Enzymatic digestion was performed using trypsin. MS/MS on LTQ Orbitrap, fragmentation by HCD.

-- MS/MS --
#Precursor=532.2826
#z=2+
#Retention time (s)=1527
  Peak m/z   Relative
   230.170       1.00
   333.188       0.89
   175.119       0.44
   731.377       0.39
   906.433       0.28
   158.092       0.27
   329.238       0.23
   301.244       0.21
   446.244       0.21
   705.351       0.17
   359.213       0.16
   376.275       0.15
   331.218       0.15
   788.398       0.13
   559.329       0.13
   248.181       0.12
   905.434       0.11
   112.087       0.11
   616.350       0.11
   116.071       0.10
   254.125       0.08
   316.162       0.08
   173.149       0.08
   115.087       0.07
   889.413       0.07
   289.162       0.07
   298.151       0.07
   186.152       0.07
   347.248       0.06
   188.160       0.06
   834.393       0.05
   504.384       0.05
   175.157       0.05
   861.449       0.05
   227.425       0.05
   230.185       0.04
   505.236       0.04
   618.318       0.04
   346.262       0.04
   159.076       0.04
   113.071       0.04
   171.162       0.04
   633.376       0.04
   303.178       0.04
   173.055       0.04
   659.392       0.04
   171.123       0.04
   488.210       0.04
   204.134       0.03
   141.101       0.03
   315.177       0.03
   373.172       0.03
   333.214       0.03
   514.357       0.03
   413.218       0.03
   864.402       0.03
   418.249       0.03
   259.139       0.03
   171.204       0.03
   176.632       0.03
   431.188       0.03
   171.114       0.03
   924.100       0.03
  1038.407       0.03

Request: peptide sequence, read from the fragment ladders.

Neutral precursor mass: 1062.551 Da, from m/z 532.2826 at charge 2+.

y series | from C-terminus | start H2O + H+ (19.018):
y1 175.119: +156.101 = R
y3 333.188: +158.069 = a gap that may be A + S, or G + T (this step gives no order)
y5 505.236: +172.048 = a gap that may be D + G (this step gives no order)
y6 618.318: +113.082 = L/I
y7 705.351: +87.033 = S
Mass difference, last y ion to MH+: 358.21 = E with the terminal +229.16

b series, reading in from the N-terminus, initial value a proton (1.007):
b1 359.213: +358.206 = E with the terminal +229.16
b2 446.244: +87.031 = S
b3 559.329: +113.085 = L/I
b4 616.350: +57.021 = G
b5 731.377: +115.027 = D
b6 788.398: +57.021 = G
Delta mass, final b ion to full peptide (MH+ minus water): 257.15 = a gap that may be R + T (this step gives no order)

From b 788.398, y 175.119 and the neutral mass: 101.05 = T

Sequence matched: [TMT6plex]-ESLGDGTR (theoretical mass 1062.551 Da). Note that the steps do not separate L from I.

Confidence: 99%
Peak labels:
mz,ion
230.170,tag ion
333.188,y3
175.119,y1
731.377,b5
158.092,y1-NH3
446.244,b2
705.351,y7
359.213,b1
331.218,a1
788.398,b6
559.329,b3
112.087,imm R-NH3
616.350,b4
316.162,y3-NH3
505.236,y5
618.318,y6
159.076,GT internal
173.055,GD internal
488.210,y5-NH3
315.177,y3-H2O
373.172,SLGD internal
418.249,a2
259.139,y2-NH3
431.188,y4-NH3
171.114,LG internal